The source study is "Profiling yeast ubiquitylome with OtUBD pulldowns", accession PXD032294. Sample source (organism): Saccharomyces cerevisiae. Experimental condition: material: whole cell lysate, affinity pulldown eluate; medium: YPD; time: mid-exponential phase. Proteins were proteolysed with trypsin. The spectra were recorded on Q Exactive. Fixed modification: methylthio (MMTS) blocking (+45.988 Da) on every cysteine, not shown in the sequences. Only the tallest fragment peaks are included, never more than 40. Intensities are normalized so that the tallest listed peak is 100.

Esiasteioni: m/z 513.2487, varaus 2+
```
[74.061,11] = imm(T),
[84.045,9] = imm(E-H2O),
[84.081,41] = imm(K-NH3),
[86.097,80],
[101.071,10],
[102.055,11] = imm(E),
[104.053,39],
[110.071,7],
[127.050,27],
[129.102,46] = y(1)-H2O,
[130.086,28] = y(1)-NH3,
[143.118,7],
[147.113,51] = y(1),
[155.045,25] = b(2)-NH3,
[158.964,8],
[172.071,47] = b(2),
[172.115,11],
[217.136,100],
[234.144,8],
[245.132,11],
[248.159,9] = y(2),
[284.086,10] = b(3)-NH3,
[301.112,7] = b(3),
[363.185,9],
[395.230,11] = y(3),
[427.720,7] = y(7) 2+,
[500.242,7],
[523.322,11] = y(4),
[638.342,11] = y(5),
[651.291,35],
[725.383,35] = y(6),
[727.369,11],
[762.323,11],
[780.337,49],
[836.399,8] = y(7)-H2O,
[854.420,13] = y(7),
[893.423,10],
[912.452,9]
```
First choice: GNESDKFTK, 99%
Mods: none | Molecular formula: C43H68N12O17 | Calculated mass: 1024.4825 Da | Precursor error: +0.3 ppm | Matched intensity: 47% | Cleavages seen: 7 of 8 | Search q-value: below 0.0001 | Species: Saccharomyces cerevisiae